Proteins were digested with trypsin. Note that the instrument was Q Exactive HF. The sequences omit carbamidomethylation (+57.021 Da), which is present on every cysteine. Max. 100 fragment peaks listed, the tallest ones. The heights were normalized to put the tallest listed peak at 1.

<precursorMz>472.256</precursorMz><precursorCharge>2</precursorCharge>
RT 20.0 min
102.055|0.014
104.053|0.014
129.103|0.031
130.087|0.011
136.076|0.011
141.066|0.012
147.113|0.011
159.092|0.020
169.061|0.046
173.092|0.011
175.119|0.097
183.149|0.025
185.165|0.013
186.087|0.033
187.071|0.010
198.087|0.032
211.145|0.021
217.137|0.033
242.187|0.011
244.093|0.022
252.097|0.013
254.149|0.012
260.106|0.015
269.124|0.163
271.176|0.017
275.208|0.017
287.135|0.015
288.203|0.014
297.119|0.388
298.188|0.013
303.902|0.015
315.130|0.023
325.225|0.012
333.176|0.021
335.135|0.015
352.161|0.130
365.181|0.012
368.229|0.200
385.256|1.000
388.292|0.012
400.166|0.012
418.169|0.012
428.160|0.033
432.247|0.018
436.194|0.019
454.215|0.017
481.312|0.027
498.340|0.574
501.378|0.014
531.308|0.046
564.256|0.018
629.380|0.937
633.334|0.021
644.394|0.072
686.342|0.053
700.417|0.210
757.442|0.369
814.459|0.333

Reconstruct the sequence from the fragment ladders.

The precursor sits at m/z 472.256 with charge 2+, so the neutral mass is 942.497 Da.

y series, read from the C-terminus, beginning at water plus a proton (19.018):
y1 175.119: +156.101 = R
y2 288.203: +113.084 = L/I
y3 385.256: +97.053 = P
y4 498.340: +113.084 = L/I
y5 629.380: +131.040 = M
y6 700.417: +71.037 = A
y7 757.442: +57.025 = G
y8 814.459: +57.017 = G
MH+ exceeds the last y ion by 129.05, corresponding to E

The b ladder begins at 1.007 (a proton) and is read from the N-terminus:
b(n) 187.071: +186.064 = a mass that would fit W, or A + D, or E + G
b(n) 244.093: +57.022 = G
b(n) 315.130: +71.037 = A

The sequence assigned to this spectrum is EGGAMIPIR, and its computed mass is 942.496 Da. The steps do not tell L from I, so the letters chosen there are not shown by the ladders.

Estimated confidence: near certain, 99%
Peak identities:
y3	385.256
y5	629.380
y4	498.340
b4-H2O	297.119
y7	757.442
y8	814.459
y6	700.417
y3-NH3	368.229
y1	175.119
b2-H2O	169.061
b5-H2O	428.160
internal GGA	186.087
y4-NH3	481.312
internal IP-CO	183.149
b4	315.130
b3	244.093
internal IP	211.145
y2-NH3	271.176
internal GAM	260.106
a4	287.135
imm(M)	104.053
y2	288.203
a1	102.055
b2	187.071